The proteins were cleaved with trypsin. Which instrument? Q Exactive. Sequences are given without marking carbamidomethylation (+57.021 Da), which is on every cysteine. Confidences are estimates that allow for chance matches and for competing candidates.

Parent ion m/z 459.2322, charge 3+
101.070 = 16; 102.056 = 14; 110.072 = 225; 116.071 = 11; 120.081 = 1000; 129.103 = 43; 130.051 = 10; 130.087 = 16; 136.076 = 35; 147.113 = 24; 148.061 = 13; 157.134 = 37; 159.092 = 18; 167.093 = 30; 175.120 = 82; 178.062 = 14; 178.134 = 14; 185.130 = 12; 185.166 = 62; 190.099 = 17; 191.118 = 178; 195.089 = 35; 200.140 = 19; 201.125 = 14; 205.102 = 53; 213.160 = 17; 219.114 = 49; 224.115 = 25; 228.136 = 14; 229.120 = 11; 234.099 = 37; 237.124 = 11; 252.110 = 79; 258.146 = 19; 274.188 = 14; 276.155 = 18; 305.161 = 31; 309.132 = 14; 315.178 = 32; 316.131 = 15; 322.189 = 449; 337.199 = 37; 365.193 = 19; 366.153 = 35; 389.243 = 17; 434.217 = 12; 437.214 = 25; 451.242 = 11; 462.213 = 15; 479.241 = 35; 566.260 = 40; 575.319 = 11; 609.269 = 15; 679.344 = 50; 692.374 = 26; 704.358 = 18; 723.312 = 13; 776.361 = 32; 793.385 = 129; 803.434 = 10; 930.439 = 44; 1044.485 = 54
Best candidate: FALGGHNIEDFR (confident)
Mods: none
Chemical formula: C62H90N18O18
Theoretical neutral mass: 1374.6680 Da
Share of listed intensity explained: 78%
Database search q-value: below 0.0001
From protein: UDP-N-acetylmuramoylalanine--D-glutamate ligase (murD, A0AA87NQ81)
Protein positions: 66-77
Precursor neutral mass: 1374.675 Da
What each peak is: 120.081: immonium F | 322.189: y2+ | 110.072: immonium H | 191.118: a2+ | 793.385: y6+ | 175.120: y1+ | 252.110: int. HN | 1044.485: y9+ | 679.344: y5+ | 219.114: b2+ | 930.439: y7+ | 566.260: y4+ | 157.134: int. AL-CO | 366.153: int. GGHN | 195.089: int. GH | 776.361: y6-NH3+ | 305.161: y2-NH3+ | 167.093: int. GH-CO | 224.115: int. HN-CO | 437.214: y3+ | 200.140: int. NI-CO | 365.193: int. HNI | 309.132: int. GHN | 102.056: immonium E | 228.136: int. NI | 185.130: int. AL